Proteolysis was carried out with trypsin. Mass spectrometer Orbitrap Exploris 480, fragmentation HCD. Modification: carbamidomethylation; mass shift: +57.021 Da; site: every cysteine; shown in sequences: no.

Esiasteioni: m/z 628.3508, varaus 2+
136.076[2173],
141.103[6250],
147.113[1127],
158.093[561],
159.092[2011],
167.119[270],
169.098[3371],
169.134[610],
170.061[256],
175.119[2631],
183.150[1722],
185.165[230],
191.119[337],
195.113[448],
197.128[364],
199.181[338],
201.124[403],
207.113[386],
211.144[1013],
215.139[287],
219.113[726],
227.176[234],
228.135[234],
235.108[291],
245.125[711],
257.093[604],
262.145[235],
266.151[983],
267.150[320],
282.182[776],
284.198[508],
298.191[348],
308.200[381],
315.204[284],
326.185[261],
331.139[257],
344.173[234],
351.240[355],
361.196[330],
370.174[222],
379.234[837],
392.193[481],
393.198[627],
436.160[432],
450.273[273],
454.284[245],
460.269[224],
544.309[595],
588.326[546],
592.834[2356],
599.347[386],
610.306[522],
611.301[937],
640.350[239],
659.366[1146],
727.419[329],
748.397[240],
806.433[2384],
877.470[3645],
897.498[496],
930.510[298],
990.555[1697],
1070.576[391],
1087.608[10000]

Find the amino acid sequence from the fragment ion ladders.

Precursor: m/z 628.3508; charge: 2+; neutral mass: 1254.687 Da.

Starting from water plus a proton (19.018), the y series reads from the C-terminus:
y1 175.119: +156.101 = R
y2 361.196: +186.077 = W
y3 460.269: +99.073 = V
y4 588.326: +128.057 = Q
y5 659.366: +71.040 = A
y6 806.433: +147.067 = F
y7 877.470: +71.037 = A
y8 990.555: +113.085 = L/I
y9 1087.608: +97.053 = P
From the final y ion to the whole peptide (MH+): 168.09 = maybe A + P; order not shown

For the b series, read from the N-terminus and start from a proton (1.007):
b2 169.098: +168.091 = maybe A + P; order not shown
b3 266.151: +97.053 = P
b4 379.234: +113.083 = L/I
b5 450.273: +71.039 = A

Combined: [168.091]PLAFAQVWR. These steps give only the mass of each gap. Mass does not tell L from I, so L stands for either.

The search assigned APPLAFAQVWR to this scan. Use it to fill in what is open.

168.091 = AP (calculated 168.090)
Total: 1254.687 Da calculated, 1254.687 Da from the precursor.

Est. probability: 0.99
Assignments: 175.119 is y(1), 361.196 is y(2), 460.269 is y(3), 588.326 is y(4), 659.366 is y(5), 806.433 is y(6), 877.470 is y(7), 990.555 is y(8), 1087.608 is y(9), 544.309 is y(9)(2+), 592.834 is y(10)(2+), 169.098 is b(2), 266.151 is b(3), 379.234 is b(4), 450.273 is b(5), 158.093 is y(1)-NH3, 344.173 is y(2)-NH3, 1070.576 is y(9)-NH3, 141.103 is a(2), 351.240 is a(4), 167.119 is internal PP-CO, 183.150 is internal PL-CO, 191.119 is internal AF-CO, 195.113 is internal PP, 211.144 is internal PL, 219.113 is internal AF, 228.135 is internal QV, 282.182 is internal PLA, 308.200 is internal PPL, 159.092 is imm W